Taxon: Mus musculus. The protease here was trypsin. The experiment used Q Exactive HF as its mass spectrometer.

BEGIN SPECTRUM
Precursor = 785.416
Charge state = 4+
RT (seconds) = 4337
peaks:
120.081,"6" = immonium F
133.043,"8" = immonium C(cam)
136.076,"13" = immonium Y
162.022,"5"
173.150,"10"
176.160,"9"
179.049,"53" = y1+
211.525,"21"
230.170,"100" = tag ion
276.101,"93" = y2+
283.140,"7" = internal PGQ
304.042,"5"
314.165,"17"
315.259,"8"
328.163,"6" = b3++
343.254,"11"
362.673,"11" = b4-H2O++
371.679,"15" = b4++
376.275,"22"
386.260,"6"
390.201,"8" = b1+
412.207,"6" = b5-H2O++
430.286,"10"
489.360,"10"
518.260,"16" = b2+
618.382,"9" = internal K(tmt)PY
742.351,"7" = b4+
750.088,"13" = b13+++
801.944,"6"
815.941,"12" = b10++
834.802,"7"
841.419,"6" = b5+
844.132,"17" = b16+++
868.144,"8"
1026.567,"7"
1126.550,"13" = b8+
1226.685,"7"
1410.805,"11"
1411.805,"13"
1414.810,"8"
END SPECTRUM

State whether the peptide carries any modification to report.
Yes, the peptide is modified: a TMT 6/10/11-plex tag on the N-terminus, carbamidomethylation on C1, a TMT 6/10/11-plex tag on K10, a TMT 6/10/11-plex tag on K13 and carbamidomethylation on C21.

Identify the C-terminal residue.
It is cysteine (C).

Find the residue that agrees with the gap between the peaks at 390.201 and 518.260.
For a gap of 128.059, the match is glutamine (Q), with residue mass 128.059.

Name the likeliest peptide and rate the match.
(tmt)-C(cam)QHSVLGDFK(tmt)PYK(tmt)PGQAYVPC(cam) (almost certain, 99%)

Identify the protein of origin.
Glycine N-methyltransferase (Gnmt, Q9QXF8), residues 263 to 283.